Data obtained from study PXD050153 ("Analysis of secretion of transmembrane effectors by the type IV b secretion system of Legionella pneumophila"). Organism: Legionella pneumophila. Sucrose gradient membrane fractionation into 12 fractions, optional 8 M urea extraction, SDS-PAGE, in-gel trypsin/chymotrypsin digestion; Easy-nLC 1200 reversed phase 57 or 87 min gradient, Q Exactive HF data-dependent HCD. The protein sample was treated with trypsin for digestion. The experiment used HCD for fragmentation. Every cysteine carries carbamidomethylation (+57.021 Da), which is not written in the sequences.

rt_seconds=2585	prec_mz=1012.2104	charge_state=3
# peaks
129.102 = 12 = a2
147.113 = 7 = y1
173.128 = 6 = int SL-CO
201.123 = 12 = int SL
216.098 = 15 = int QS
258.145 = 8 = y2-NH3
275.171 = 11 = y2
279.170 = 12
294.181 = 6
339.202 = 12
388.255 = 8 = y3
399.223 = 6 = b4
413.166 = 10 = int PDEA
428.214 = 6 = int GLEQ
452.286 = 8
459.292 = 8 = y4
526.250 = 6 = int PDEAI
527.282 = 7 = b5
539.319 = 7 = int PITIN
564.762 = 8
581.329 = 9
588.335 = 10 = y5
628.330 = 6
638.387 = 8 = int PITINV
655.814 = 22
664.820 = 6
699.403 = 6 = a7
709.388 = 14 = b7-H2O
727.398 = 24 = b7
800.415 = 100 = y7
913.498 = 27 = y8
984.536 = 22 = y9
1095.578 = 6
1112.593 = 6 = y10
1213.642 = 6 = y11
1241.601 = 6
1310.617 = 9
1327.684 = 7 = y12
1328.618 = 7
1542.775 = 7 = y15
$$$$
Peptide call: VGLEQSLPITINVQGSANTQALPDEAIQK
Posterior probability: 99%
Other contenders: none found
Elemental formula: C131H220N36O46; Precursor error: +3.7 ppm; Backbone bonds with an ion: 15 of 28; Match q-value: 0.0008